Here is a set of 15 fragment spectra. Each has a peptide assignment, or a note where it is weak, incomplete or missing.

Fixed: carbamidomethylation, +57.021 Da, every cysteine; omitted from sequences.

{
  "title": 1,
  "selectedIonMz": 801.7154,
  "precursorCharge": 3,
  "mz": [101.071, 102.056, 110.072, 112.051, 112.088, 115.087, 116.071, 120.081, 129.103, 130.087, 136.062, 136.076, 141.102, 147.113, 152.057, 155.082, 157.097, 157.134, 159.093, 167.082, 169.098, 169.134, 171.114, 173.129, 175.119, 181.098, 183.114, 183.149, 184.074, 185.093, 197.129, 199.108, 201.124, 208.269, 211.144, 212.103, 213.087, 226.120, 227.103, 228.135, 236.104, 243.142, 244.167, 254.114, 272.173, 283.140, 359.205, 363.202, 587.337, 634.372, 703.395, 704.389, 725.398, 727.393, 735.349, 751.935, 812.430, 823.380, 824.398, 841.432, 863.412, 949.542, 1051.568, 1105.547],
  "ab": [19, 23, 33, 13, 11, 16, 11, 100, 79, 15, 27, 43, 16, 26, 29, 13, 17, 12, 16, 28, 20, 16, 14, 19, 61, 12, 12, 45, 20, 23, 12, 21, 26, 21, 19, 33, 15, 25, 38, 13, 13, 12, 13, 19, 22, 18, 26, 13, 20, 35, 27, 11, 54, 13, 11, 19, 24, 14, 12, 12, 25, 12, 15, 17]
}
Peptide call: RYPNFANLEM[+15.9949]PLNAS[+79.9663]PIAMR with an M+2 precursor (high)
Formula: C102H162N29O32PS2 | Source protein: Spa2-like protein (spa2, V5IQM7) | Measured neutral mass: 2402.124 Da (M+2 peak) | Residues the ladder does not order: R1-N7, L8-E9, M10-A14, P16-M19
Marked peaks: immonium F 120.081, y1 175.119, immonium Y 136.076, b7 863.412, immonium E 102.056, y5 587.337, b9 1105.547, y10-98 1051.568, y7-98 727.393, y8-98 841.432, b14^2 824.398, immonium R-17 112.088

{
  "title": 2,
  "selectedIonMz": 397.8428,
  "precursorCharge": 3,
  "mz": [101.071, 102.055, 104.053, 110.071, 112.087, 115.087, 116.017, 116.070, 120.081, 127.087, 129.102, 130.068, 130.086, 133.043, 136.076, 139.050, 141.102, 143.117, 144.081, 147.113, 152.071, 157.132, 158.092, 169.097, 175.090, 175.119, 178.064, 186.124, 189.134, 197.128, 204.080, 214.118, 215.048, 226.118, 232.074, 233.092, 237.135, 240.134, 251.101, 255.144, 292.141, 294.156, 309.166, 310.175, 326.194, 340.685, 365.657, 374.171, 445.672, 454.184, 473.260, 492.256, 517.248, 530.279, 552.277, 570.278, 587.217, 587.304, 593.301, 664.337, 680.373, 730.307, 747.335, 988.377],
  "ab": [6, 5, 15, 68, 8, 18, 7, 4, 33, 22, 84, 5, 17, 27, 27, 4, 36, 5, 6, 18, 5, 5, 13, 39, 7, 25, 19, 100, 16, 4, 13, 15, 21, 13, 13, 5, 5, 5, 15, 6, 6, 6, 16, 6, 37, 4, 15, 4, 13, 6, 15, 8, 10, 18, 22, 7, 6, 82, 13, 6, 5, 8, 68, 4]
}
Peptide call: NVACCGGFHR[+14.0157] (moderate)
Measured neutral mass: 1190.507 Da
Marked peaks: a2 186.124, y5 587.304, y6 747.335, immonium H 110.071, y2 326.194, immonium F 120.081, immonium C(cam) 133.043, y4 530.279, y1 189.134, y2-17 309.166, y6-17^2 365.657, b2 214.118, y3 473.260, internal AC-28 204.080, internal AC 232.074, y7-17^2 445.672, y6-17 730.307, y5-17 570.278, y5^2 294.156, y7^2 454.184, y3^2 237.135, y6^2 374.171

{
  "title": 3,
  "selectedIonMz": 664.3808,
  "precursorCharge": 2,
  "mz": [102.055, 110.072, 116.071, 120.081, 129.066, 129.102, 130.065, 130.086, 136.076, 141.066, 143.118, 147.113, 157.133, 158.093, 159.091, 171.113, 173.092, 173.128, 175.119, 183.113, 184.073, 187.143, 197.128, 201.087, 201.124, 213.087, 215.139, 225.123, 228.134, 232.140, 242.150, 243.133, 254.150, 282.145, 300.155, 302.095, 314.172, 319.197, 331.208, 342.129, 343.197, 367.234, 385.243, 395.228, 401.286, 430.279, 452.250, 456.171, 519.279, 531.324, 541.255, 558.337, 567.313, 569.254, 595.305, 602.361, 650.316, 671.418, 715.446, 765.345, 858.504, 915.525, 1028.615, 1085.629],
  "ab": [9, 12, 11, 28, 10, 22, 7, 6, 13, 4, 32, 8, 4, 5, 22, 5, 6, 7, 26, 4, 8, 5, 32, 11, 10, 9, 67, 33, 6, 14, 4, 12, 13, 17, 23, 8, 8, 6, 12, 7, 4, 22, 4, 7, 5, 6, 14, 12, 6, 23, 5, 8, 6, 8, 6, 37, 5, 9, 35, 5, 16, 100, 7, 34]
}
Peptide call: EIGIGE[+14.0157]LATVVGR (high)
Formula: C58H102N16O19 | Error: -2.8 ppm | Source protein: 2,3-bisphosphoglycerate-independent phosphoglycerate mutase (emp-6, Q7S5B2) | Measured neutral mass: 1326.747 Da | Residues the ladder does not order: E1-I2
Marked peaks: y9 915.525, a2 215.139, y6 602.361, y7 715.446, y11 1085.629, b2-18 225.123, internal IG-28 143.118, y1 175.119, b3 300.155, y5 531.324, b3-18 282.145, y8 858.504, b5-18 452.250, y2 232.140, b2 243.133, y3 331.208, internal GE[+14.0157] 201.087, internal TV 201.124, a1 102.055, internal IGE[+14.0157] 314.172, b4-18 395.228, y10 1028.615, internal TV-28 173.128, internal AT 173.092, y4 430.279, b6-18 595.305, internal GIG 228.134, y1-17 158.093, internal IG 171.113, internal TV-18 183.113, internal LATV 385.243

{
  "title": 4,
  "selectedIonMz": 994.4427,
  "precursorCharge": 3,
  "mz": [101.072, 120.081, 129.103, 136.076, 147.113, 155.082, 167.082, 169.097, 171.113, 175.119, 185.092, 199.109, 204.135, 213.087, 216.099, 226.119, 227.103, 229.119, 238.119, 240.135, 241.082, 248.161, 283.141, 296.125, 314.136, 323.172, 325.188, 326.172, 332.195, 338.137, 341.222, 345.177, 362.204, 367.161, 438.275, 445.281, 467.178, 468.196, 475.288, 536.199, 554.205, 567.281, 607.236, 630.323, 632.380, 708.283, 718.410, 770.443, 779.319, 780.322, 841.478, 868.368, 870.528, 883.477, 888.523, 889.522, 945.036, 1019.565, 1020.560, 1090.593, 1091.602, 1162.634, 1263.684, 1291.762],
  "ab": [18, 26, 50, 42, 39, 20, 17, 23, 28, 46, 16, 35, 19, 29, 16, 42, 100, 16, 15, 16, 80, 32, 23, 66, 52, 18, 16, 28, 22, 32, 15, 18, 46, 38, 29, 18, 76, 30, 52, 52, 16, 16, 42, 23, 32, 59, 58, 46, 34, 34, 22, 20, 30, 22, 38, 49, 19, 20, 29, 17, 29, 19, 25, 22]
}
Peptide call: VAIESEECNSMLGT[+79.9663]VEYM[+15.9949]APEVIQGK with an M+1 precursor (very low) / VAIESEECNSM[+15.9949]LGTVEY[+79.9663]MAPEVIQGK with an M+1 precursor (very low) / VAIESEECNSM[+15.9949]LGT[+79.9663]VEYMAPEVIQGK with an M+1 precursor (very low) / VAIES[+79.9663]EECNSM[+15.9949]LGTVEYMAPEVIQGK with an M+1 precursor (very low)
Measured neutral mass: 2980.306 Da (M+1 peak)
Marked peaks for the leading candidate: y1-18 129.103, y7 770.443, immonium Y 136.076, y1 147.113, b2 171.113, y8 841.478, y3 332.195, y2 204.135, immonium Q 101.072, y4 445.281, y10-18^2 567.281

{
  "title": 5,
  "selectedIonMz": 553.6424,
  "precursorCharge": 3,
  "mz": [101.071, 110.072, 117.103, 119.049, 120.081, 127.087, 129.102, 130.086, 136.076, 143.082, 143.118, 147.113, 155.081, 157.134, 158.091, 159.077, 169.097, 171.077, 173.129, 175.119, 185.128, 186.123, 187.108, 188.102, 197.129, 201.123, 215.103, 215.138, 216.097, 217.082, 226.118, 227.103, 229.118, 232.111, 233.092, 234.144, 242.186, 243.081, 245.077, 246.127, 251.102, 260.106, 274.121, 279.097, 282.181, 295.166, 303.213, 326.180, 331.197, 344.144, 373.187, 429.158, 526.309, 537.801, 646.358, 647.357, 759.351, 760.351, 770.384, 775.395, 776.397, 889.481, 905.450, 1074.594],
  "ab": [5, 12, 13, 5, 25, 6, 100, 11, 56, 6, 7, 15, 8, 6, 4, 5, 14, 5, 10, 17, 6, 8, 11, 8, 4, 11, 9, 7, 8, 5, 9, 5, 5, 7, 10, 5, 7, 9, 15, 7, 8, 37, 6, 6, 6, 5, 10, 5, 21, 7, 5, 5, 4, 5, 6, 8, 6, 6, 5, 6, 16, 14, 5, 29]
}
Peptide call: VDELKPE[+14.0157]FQNIGKK (very low)
Measured neutral mass: 1657.905 Da
Marked peaks: y1-18 129.102, y9 1074.594, immonium F 120.081, y1 147.113, a2 187.108, y1-17 130.086, b2 215.103, b3 344.144, y9^2 537.801, immonium Q 101.071

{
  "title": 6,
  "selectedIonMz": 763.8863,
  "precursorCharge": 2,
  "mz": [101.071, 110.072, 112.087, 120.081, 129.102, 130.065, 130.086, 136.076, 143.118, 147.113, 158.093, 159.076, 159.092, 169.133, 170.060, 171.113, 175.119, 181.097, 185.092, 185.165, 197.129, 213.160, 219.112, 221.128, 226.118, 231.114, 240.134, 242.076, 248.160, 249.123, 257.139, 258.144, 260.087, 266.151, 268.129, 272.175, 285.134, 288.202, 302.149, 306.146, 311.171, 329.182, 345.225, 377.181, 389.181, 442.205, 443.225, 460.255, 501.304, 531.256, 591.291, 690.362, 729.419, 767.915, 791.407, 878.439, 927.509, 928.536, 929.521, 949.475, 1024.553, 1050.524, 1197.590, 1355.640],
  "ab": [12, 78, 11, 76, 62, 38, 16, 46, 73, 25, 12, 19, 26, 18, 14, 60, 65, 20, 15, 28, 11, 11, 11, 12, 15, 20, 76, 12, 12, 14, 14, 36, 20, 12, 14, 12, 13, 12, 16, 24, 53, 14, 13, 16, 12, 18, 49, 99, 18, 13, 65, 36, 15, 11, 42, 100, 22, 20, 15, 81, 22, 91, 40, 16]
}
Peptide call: AVSAFTASTVMPSTR with an M+1 precursor (very high)
Formula: C65H108N18O22S | Source protein: Transcription factor hoxa13 (NCU07514, U9W3R7) | Measured neutral mass: 1525.758 Da (M+1 peak) | Residues the ladder does not order: A1-V2, P12-T14
Marked peaks: y8 878.439, y4 460.255, y10 1050.524, y9 949.475, immonium F 120.081, b3-18 240.134, a2 143.118, y5 591.291, y1 175.119, b2 171.113, b4-18 311.171, y4-17 443.225, y7 791.407, y11 1197.590, b3 258.144, y6 690.362, internal SAF 306.146, internal VM 231.114, internal SA 159.076, internal PS 185.092, internal FT 249.123, b4 329.182, y1-17 158.093, internal FT-28 221.128, immonium R-17 112.087, internal AF 219.112

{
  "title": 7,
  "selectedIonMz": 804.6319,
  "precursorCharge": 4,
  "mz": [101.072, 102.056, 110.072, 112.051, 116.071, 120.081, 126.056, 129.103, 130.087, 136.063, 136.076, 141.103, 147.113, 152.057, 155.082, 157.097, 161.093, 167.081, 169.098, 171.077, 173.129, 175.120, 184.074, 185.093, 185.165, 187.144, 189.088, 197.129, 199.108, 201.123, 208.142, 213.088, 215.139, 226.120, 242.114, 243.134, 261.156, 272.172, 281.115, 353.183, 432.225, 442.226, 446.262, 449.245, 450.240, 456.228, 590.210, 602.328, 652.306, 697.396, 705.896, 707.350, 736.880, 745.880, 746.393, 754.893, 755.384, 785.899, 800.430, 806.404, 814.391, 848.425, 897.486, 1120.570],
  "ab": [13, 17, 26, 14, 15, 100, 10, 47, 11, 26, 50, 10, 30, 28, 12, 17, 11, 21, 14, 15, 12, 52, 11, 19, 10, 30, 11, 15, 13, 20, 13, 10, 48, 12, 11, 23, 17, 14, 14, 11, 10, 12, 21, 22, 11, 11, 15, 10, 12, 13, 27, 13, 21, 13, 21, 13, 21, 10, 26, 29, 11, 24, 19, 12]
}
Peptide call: TLSS[+79.9663]PFDDDIPSIASPPPGTPGSPPTVNVDR with an M+2 precursor (very low) / TLSSPFDDDIPSIASPPPGTPGS[+79.9663]PPTVNVDR with an M+2 precursor (very low) / TLSSPFDDDIPSIASPPPGT[+79.9663]PGSPPTVNVDR with an M+2 precursor (very low) / TLSSPFDDDIPSIAS[+79.9663]PPPGTPGSPPTVNVDR with an M+2 precursor (very low)
Measured neutral mass: 3214.498 Da (M+2 peak)
Marked peaks for the leading candidate: immonium F 120.081, y1 175.120, b2 215.139, a2 187.144, y7 800.430, y8^2 449.245, y15-18^2 736.880, y8 897.486, b2-18 197.129, internal PFDDD 590.210, y15^2 745.880, y11-18 1120.570, internal ASPP 353.183, internal PGS 242.114, internal PPPGT 450.240, y16-17^2 785.899, y5 602.328

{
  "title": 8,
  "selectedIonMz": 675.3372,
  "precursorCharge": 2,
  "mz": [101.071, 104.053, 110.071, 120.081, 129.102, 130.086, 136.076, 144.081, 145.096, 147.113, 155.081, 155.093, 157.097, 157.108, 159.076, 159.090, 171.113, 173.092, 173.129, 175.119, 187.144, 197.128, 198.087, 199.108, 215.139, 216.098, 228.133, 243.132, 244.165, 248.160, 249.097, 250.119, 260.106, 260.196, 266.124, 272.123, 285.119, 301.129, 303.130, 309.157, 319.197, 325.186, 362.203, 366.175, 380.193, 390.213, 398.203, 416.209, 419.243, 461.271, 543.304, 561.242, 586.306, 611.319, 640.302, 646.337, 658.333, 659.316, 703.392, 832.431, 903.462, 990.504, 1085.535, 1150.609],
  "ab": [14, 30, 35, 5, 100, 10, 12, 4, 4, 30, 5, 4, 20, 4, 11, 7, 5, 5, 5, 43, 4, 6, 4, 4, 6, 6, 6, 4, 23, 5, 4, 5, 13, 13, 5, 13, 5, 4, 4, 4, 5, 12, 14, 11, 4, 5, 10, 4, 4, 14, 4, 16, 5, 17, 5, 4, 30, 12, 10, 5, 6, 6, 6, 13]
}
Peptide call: GVDSSAELEVSQK with an M+1 precursor (very high)
Formula: C55H93N15O24 | Source protein: Thiamine-phosphate pyrophosphorylase (NCU11173, A7UVT5) | Measured neutral mass: 1348.660 Da (M+1 peak) | Residues the ladder does not order: G1-V2, L8-E9, S11-Q12
Marked peaks: a2 129.102, y1 147.113, b2 157.097, y3 362.203, y4 461.271, immonium Q 101.071, b3 272.123, y6 703.392, y1-17 130.086, y9 990.504, y8 903.462, y7 832.431

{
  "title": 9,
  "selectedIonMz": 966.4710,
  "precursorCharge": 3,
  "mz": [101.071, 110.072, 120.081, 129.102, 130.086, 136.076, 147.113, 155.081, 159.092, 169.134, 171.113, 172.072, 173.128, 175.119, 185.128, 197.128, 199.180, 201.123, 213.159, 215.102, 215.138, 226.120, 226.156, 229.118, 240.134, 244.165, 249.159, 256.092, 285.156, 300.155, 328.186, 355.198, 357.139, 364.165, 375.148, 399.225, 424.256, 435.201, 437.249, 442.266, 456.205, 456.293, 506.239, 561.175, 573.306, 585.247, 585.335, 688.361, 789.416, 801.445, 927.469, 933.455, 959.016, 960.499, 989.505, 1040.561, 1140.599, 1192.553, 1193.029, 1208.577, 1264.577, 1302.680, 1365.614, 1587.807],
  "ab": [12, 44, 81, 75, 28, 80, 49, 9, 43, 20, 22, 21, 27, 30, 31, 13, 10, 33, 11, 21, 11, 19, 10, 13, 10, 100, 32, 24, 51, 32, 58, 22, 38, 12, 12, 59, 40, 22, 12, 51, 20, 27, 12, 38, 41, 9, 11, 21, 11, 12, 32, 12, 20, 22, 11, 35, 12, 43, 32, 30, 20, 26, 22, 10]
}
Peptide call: DSATVEQPVKDTFITGNDEYLMPTPK with an M+1 precursor (high)
Formula: C127H198N30O45S | Source protein: Disulfide isomerase (NCU06344, Q7S9W2) | Measured neutral mass: 2896.391 Da (M+1 peak) | Residues the ladder does not order: D1-T4, V5-I14, G16-L21, P23-T24
Marked peaks: y2 244.165, immonium F 120.081, immonium Y 136.076, y1-18 129.102, y3-17 328.186, y4 442.266, y1 147.113, y5 573.306, y4-18 424.256, b4-18 357.139, y1-17 130.086, b3-18 256.092, y8-18 960.499, y12 1365.614, internal PVKDTF 688.361, y11 1264.577, b5-18 456.205, immonium Q 101.071, b4 375.148, y2-18 226.156, b6-18 585.247

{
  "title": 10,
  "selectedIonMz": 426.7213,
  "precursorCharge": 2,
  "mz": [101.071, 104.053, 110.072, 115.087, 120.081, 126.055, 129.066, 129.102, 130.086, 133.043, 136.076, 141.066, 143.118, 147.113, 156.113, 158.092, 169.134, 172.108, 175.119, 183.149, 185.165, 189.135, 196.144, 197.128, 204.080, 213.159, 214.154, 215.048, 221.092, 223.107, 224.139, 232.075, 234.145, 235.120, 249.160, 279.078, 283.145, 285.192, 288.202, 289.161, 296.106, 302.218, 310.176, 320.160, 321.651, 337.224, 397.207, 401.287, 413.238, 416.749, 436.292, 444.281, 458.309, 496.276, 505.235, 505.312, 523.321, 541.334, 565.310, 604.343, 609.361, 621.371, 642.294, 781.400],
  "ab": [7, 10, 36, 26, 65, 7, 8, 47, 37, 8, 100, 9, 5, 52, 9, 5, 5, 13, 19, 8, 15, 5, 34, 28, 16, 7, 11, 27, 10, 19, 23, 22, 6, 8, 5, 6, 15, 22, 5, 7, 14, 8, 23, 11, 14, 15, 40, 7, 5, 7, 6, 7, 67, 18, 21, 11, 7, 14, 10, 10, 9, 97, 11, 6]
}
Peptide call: ACYGVLR[+14.0157] (moderate)
Measured neutral mass: 851.428 Da
Marked peaks: immonium Y 136.076, y5 621.371, y4 458.309, y2-17 285.192, b2 232.075, a2 204.080, y1-17 172.108, internal YGV 320.160, y5-17 604.343, y2 302.218, immonium C(cam) 133.043, y3 401.287, y6 781.400, y1 189.135

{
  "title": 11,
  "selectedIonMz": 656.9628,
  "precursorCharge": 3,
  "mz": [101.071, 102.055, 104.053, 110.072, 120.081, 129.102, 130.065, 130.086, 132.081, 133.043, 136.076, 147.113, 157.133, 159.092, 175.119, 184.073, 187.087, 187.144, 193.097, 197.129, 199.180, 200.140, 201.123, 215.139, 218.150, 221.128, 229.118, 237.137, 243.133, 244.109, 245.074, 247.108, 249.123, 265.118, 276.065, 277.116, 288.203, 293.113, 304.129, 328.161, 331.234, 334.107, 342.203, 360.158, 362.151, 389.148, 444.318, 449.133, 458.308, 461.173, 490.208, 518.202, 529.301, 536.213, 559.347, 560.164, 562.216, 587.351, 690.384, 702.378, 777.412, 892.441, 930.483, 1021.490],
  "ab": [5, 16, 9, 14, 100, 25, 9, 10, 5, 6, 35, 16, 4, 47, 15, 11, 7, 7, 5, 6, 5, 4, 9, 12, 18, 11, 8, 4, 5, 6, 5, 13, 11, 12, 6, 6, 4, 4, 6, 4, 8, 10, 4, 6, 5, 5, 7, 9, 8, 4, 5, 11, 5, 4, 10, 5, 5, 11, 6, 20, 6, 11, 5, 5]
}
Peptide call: EYWGYTFEDSMDLIAK with an M+1 precursor (very high)
Formula: C91H126N18O29S | Source protein: Citrate synthase, mitochondrial (cit-1, P34085) | Measured neutral mass: 1967.867 Da (M+1 peak) | Residues the ladder does not order: E1-Y2, W3-G4, Y5-F7
Marked peaks: immonium F 120.081, immonium W 159.092, immonium Y 136.076, y1-18 129.102, y2 218.150, a1 102.055, y1 147.113, a2 265.118, y8 892.441, b4-18 518.202, internal TF-28 221.128, internal TF 249.123, y5 559.347, internal DSM 334.107, y1-17 130.086, y2-17 201.123, internal DSMD 449.133, immonium M 104.053, internal DL 229.118, y3 331.234, y4 444.318, y7 777.412, y6 690.384, internal WG 244.109, internal FE 277.116, internal MDL 360.158, y9 1021.490, b4 536.213, internal DLI 342.203, b2 293.113, y2-18 200.140

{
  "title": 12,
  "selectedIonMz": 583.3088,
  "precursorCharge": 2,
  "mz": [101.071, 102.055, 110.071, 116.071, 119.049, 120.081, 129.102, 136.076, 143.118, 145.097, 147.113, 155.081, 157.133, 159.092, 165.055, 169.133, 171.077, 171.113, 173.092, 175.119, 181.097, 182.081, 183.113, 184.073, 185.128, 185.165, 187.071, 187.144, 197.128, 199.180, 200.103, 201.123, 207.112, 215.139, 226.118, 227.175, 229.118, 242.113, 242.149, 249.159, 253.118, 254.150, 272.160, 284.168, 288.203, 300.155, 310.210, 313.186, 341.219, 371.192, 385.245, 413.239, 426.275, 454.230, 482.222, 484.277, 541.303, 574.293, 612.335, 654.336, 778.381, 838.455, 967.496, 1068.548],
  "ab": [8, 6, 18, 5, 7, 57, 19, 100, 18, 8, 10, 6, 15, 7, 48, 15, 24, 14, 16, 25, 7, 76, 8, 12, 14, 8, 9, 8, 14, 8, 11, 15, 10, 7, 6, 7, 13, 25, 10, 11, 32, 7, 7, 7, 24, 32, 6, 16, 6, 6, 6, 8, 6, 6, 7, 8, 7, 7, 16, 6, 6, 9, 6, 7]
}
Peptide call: ADLLQAISTAY (very high)
Formula: C52H84N12O18 | Error: +0.3 ppm | Source protein: Orotate phosphoribosyltransferase (ura-5, Q7RVF7) | Measured neutral mass: 1164.603 Da | Specificity: one end was not made by the enzyme | Residues the ladder does not order: A1-D2, I7-T9
Marked peaks: immonium Y 136.076, y1 182.081, y2 253.118, b3 300.155, b6 612.335, internal LQA 313.186, b2 187.071, b4 413.239, immonium Q 101.071, b5 541.303, a3 272.160, a4 385.245

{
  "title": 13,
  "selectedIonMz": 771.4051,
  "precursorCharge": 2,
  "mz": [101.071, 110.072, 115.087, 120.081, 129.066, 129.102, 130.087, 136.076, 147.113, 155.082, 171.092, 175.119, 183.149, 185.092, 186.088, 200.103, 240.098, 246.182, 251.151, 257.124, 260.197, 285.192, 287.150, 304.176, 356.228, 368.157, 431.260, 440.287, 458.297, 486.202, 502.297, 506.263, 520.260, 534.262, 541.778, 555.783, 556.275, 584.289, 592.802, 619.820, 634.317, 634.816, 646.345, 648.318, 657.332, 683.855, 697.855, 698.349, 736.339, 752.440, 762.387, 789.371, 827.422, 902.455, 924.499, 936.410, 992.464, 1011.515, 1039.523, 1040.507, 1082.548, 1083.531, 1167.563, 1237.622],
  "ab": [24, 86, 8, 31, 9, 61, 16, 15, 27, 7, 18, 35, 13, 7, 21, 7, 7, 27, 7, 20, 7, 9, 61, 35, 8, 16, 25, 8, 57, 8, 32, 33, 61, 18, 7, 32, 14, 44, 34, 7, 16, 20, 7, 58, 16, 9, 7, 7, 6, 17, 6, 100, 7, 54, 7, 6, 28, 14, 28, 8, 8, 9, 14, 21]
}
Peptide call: FRPCIDLHAGQVK with an M+1 precursor (very high)
Formula: C68H109N21O18S | Source protein: 1-(5-phosphoribosyl)-5-[(5-phosphoribosylamino)methylideneamino] imidazole-4-carboxamide isomerase (his-7, Q7RXQ8) | Measured neutral mass: 1540.796 Da (M+1 peak) | Residues the ladder does not order: F1-R2, P3-D6
Marked peaks: b6 789.371, immonium H 110.072, y1-18 129.102, b2-17 287.150, b8^2 520.260, b11^2 648.318, b7 902.455, b10^2 584.289, b2 304.176, b9^2 555.783, y5 502.297, immonium F 120.081, y1 147.113, y2 246.182, y4 431.260, immonium Q 101.071, internal GQ 186.088, internal AGQ 257.124, y7 752.440, y1-17 130.087, b10 1167.563, internal AG 129.066, internal PCID 486.202, y3-18 356.228, internal LH 251.151, b12^2 697.855, parent-17^2 762.387, internal PCIDLH 736.339

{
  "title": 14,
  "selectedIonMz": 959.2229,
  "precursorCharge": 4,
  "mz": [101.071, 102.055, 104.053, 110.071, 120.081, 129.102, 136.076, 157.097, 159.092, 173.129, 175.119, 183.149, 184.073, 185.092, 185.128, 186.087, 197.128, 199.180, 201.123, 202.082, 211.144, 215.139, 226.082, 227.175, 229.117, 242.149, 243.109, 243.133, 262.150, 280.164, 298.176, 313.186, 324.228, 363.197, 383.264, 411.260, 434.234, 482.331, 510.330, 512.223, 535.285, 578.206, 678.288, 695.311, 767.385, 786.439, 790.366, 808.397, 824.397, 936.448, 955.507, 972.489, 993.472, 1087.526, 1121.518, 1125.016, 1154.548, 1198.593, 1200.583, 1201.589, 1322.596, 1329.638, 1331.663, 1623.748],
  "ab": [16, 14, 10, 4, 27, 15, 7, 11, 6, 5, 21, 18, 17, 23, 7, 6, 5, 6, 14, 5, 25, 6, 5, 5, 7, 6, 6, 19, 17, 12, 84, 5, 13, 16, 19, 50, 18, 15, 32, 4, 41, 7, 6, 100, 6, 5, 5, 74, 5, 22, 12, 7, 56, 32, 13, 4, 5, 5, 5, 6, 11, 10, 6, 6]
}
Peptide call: SPLIVFEDADLELAATWSHIGIMSNQGQICTATSR with an M+2 precursor (high)
Formula: C166H263N45O55S2 | Source protein: aldehyde dehydrogenase (NAD(+)) (NCU00378, Q7RYT1) | Measured neutral mass: 3832.862 Da (M+2 peak) | Residues the ladder does not order: S1-P2, F6-E7, D8-A9, L11-E12, L13-I20, G21-M23, S24-N25
Marked peaks: y6 695.311, b3 298.176, y7 808.397, y9 993.472, b4 411.260, y5 535.285, b10 1087.526, b5 510.330, immonium F 120.081, internal PL 211.144, b2 185.092, y8 936.448, y1 175.119, a4 383.264, internal LE 243.133, internal PL-28 183.149, y4 434.234, internal SN-18 184.073, y2 262.150, immonium Q 101.071, y3 363.197, a5 482.331, immonium E 102.055, internal DL-28 201.123, y10 1121.518, internal PLI 324.228, b3-18 280.164, a2 157.097, y12 1322.596, immonium M 104.053, b12 1329.638, internal DL 229.117, b9 972.489, internal LA 185.128, internal NQ 243.109, y15 1623.748, immonium W 159.092, internal LE-28 215.139, internal LI-28 199.180, y6-17 678.288, internal QI 242.149, internal QG 186.087, b7 786.439, internal LI 227.175, internal SN 202.082, internal TWSH 512.223, immonium H 110.071

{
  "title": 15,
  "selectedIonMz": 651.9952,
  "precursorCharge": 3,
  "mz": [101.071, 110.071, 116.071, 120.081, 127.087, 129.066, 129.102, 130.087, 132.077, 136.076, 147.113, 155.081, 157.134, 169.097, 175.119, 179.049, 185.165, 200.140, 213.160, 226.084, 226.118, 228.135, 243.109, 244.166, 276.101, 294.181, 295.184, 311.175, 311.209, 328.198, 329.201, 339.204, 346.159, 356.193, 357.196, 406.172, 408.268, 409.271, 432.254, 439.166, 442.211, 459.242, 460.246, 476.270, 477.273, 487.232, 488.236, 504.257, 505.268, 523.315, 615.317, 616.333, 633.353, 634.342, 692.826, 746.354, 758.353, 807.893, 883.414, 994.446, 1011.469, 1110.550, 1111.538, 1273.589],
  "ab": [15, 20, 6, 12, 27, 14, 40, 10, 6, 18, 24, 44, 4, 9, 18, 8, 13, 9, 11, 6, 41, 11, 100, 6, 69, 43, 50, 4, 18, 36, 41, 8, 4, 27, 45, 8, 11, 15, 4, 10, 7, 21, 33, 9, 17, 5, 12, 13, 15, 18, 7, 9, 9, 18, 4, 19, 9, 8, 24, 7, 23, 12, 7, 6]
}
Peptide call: GPALVNQYVQHNQNQSR with an M+1 precursor (very high)
Formula: C82H129N29O27 | Source protein: SOM1 protein (NCU05791, V5IKI4) | Measured neutral mass: 1952.964 Da (M+1 peak) | Residues the ladder does not order: G1-P2, N6-Q7, N12-Q13, N14-S16
Marked peaks: b2 155.081, b3 226.118, a2 127.087, y7 883.414, y8 1011.469, immonium H 110.071, y6 746.354, y1 175.119, a4 311.209, immonium Y 136.076, immonium Q 101.071, y4 504.257, y9 1110.550, y12^2 758.353, b4 339.204, y13^2 807.893, internal NQY 406.172, y7^2 442.211, y8-17 994.446, y10 1273.589, y4-17 487.232, y11-17^2 692.826

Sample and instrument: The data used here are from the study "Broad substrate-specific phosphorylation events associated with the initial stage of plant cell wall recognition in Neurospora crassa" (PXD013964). The specimen is from Neurospora crassa. Proteins were digested with trypsin. The mass spectrometer used for acquisition was Q Exactive.